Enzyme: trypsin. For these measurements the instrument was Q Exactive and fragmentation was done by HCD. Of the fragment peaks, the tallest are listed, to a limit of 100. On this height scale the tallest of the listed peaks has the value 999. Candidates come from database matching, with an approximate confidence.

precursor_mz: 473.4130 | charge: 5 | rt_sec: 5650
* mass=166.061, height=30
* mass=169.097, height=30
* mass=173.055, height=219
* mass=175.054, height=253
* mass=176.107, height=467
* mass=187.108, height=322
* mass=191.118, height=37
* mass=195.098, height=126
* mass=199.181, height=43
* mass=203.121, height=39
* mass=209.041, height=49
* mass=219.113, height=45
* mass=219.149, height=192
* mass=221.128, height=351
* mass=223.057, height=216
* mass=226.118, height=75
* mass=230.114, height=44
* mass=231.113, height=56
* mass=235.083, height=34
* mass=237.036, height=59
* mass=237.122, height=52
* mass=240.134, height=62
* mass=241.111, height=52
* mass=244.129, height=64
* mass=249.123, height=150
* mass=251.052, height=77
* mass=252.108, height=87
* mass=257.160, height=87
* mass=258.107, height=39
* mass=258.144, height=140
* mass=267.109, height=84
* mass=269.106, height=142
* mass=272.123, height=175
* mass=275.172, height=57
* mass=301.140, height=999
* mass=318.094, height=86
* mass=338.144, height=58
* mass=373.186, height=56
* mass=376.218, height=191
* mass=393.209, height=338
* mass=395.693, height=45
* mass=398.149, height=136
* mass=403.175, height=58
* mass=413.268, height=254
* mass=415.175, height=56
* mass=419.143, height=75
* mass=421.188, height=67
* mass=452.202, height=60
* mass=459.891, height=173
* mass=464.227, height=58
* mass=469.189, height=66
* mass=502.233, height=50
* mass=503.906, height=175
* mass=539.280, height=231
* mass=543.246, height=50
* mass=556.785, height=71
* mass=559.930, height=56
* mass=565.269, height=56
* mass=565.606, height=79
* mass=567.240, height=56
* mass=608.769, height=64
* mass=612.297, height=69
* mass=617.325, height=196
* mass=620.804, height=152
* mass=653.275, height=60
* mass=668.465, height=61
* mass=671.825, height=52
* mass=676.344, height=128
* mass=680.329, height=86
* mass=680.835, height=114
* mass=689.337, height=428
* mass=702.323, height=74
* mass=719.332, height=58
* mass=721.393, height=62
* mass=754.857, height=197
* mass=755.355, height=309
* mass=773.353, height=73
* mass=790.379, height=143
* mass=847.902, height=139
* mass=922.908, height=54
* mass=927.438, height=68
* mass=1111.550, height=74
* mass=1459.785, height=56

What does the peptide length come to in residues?
Residues: 20.

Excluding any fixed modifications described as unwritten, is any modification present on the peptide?
Yes. Reportable: methylthio (MMTS) blocking on C6.

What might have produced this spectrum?
GDVFTC[+45.9877]SVMHEALHNHYTQK [secure]

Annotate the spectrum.
173.055,b(2)
226.118,y(5)^3
244.129,a(3)
257.160,y(2)-18
258.144,y(2)-17
272.123,b(3)
275.172,y(2)
338.144,internal-HEA
376.218,y(3)
395.693,y(6)^2
398.149,internal-MHE
459.891,y(11)^3
464.227,y(7)^2
502.233,b(5)-18
539.280,y(4)
565.606,y(14)^3
612.297,y(10)-17^2
620.804,y(10)^2
676.344,y(5)
680.329,y(11)-18^2
680.835,y(11)-18^2 13C
689.337,y(11)^2
754.857,y(12)^2
755.355,y(12)^2 13C
773.353,y(6)-17
790.379,y(6)
847.902,y(14)^2
927.438,y(7)
1111.550,y(9)

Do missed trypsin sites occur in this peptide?
No site was missed.